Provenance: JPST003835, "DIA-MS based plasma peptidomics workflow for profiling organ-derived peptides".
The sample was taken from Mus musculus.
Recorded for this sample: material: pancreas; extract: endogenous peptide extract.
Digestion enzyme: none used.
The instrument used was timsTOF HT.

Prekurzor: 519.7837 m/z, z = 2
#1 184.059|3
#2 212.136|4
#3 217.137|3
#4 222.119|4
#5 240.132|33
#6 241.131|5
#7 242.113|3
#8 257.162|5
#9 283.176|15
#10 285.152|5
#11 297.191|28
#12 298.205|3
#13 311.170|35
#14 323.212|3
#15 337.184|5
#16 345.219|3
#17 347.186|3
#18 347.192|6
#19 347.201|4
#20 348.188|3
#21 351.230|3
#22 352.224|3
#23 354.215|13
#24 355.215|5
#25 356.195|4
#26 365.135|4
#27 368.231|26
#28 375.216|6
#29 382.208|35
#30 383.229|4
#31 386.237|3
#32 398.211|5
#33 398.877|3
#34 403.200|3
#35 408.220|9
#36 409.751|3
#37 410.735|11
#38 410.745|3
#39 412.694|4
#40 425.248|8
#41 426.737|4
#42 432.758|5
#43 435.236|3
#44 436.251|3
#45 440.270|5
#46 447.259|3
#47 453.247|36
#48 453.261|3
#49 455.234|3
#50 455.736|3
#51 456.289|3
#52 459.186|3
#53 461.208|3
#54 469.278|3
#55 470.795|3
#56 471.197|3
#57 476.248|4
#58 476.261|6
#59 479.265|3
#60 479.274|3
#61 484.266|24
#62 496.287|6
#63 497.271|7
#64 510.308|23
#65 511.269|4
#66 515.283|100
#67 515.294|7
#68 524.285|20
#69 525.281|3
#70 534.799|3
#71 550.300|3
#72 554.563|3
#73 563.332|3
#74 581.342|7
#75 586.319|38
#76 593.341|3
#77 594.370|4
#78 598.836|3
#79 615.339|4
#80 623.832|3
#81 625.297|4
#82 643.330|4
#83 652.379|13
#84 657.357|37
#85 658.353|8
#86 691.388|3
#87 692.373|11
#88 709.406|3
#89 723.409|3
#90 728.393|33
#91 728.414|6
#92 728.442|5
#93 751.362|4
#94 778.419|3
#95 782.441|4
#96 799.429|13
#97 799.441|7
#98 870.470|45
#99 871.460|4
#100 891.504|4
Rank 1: APAAAAAPAKAE
Match probability: 0.99
Modified residues: none | Chemical formula: C45H75N13O15 | Theoretical neutral mass: 1037.5506 Da | Mass error: +2.2 ppm | From protein: Large ribosomal subunit protein uL10 (Rplp0, P14869) | Location: 288-299 | Protein's organism: Mus musculus
Peak identities:
y3: 347.192
y5: 515.283
y6: 586.319
y7: 657.357
y8: 728.393
y9: 799.429
y10: 870.470
y11^2: 484.266
b3: 240.132
b4: 311.170
b5: 382.208
b6: 453.247
b7: 524.285
b9: 692.373
b10^2: 410.735
b11: 891.504
y5-H2O: 497.271
y6-NH3^2: 285.152
y10-H2O^2: 426.737
b3-H2O: 222.119
b6-H2O: 435.236
a3: 212.136
a4: 283.176
a5: 354.215
a6: 425.248
a7: 496.287
precursor-NH3^2: 511.269
int. PAK: 297.191
int. APAK: 368.231